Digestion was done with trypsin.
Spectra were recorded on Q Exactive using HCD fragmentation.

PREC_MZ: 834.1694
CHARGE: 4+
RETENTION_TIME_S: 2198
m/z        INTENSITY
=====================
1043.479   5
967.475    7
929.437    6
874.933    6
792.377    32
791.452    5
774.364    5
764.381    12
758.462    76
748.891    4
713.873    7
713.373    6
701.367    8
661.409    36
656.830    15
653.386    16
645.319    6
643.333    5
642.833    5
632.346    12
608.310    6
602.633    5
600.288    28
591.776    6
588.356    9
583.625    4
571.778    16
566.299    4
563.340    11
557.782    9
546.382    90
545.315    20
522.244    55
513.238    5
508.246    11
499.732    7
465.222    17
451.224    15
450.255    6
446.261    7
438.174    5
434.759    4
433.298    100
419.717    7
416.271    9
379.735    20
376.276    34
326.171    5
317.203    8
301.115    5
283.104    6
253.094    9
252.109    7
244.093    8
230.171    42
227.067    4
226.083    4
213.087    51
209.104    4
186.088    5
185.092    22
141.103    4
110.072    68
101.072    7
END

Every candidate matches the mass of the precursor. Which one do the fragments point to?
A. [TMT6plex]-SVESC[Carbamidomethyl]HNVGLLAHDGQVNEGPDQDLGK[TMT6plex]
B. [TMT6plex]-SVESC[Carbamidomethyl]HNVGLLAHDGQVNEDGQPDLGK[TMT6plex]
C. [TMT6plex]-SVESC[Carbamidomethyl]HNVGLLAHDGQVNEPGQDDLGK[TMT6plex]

It is B, [TMT6plex]-SVESC[Carbamidomethyl]HNVGLLAHDGQVNEDGQPDLGK[TMT6plex]. Matched b and y fragment ions: 23 for A, 25 for B and 23 for C.

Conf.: almost certain, 99%
Fragment assignments:
imm. Q: 101.072
imm. H: 110.072
int. PD-CO: 185.092
int. GQ: 186.088
int. AH: 209.104
int. PD: 213.087
int. NE-H2O: 226.083
tag ion: 230.171
int. NE: 244.093
int. HN: 252.109
int. HD: 253.094
int. DGQ: 301.115
b(1): 317.203
int. PDL: 326.171
y(1): 376.276
y(5)++: 379.735
b(2): 416.271
y(2): 433.298
y(6)-H2O++: 434.759
int. HDGQ: 438.174
b(6)++: 465.222
b(7)-H2O++: 513.238
b(7)++: 522.244
b(3): 545.315
y(3): 546.382
b(8)++: 571.778
b(14)+++: 583.625
b(9)-NH3++: 591.776
b(9)++: 600.288
b(15)+++: 602.633
b(4): 632.346
b(16)+++: 645.319
b(10)++: 656.830
y(4): 661.409
b(11)++: 713.373
b(11)++ iso1: 713.873
b(12)++: 748.891
y(5): 758.462
a(5): 764.381
b(5)-H2O: 774.364
b(5): 792.377
b(14)++: 874.933
b(6): 929.437
b(16)++: 967.475
b(7): 1043.479